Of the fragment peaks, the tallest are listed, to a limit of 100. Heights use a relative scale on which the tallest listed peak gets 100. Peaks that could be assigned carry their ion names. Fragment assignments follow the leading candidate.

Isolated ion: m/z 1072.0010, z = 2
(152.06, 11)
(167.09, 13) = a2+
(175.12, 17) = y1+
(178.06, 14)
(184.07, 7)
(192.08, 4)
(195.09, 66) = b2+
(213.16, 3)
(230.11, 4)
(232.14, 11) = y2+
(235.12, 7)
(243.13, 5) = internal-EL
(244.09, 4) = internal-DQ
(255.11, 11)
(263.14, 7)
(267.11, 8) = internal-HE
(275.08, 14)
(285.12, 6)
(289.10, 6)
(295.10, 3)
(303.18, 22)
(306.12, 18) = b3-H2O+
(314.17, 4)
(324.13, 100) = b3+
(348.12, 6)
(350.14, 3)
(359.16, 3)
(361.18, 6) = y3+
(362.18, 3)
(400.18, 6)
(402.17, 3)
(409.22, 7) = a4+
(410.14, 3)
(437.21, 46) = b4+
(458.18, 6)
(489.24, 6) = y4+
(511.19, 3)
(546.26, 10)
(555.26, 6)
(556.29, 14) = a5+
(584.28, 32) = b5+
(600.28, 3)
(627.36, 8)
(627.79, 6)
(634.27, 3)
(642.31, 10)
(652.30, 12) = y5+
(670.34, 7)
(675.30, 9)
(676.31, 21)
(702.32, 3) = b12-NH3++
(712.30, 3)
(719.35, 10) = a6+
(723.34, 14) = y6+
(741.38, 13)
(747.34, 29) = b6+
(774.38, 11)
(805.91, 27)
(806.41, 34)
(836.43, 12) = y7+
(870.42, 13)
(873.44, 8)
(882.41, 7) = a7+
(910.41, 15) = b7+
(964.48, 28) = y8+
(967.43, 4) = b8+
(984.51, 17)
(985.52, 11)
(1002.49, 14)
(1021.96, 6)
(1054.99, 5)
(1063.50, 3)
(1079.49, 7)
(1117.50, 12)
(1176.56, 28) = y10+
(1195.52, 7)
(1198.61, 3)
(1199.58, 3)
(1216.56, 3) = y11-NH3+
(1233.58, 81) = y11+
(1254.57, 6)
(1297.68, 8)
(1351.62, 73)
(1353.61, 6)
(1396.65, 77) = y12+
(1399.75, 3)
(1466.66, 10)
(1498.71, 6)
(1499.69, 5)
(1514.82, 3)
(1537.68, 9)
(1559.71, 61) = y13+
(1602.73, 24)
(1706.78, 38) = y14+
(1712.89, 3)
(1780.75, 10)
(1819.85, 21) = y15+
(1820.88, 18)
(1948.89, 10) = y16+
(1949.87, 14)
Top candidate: GHELFYYGPDQLAYQEGR
Confidence in the match: near certain
Precursor mass error: +3.2 ppm
Matched intensity: 56%
Bonds covered: 15 of 17
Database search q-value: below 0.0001
Precursor neutral mass: 2141.987 Da
Order not shown by the fragments: G1-H2, P9-D10

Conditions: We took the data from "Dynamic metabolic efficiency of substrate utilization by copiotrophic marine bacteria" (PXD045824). The study covers Alteromonas macleodii and Ruegeria pomeroyi DSS-3. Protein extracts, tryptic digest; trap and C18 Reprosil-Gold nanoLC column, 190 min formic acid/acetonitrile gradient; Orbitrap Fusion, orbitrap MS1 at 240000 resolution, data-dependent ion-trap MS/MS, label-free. Sample conditions: strain: DSS-3; material: cells; medium: glucose + acetate. Proteolysis was carried out with trypsin. Mass spectrometer: Orbitrap Fusion.